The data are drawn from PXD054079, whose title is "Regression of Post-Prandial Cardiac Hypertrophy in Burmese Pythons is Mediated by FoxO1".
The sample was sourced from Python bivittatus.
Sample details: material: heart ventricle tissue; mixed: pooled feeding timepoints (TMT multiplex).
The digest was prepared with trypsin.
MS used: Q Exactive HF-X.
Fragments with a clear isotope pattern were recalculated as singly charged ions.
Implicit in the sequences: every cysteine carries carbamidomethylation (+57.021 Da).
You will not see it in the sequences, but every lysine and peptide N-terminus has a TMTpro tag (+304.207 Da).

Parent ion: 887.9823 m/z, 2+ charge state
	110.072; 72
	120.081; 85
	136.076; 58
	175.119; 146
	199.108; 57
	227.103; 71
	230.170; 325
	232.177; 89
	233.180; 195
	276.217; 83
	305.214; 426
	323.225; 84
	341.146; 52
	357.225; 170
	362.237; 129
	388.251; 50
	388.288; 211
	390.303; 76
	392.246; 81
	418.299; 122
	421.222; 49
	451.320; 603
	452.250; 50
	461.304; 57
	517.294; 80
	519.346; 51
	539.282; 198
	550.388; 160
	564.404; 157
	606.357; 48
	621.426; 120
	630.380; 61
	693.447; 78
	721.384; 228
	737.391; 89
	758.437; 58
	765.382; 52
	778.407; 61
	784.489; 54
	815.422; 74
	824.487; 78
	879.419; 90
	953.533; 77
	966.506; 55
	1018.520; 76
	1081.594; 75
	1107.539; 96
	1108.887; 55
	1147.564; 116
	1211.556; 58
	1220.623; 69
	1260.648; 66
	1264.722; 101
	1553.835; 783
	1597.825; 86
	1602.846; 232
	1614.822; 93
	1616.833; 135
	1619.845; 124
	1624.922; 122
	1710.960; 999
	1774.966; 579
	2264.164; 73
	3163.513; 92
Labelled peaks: 451.320 y1; 564.404 y2; 693.447 y3; 824.487 y4; 953.533 y5; 1081.594 y6; 452.250 b1; 1211.556 b7; 517.294 b2-CH4SO; 630.380 b3-CH4SO; 758.437 b4-CH4SO; 1018.520 b6-CH4SO; 1147.564 b7-CH4SO; 1260.648 b8-CH4SO; 1774.966 precursor; 305.214 cleaved tag
Best match: M[+15.9949]EIQEMQ[+0.9840]LK [0.75] / M[+15.9949]ELQEMQ[+0.9840]LK [0.15]
Neutral mass: 1773.950 Da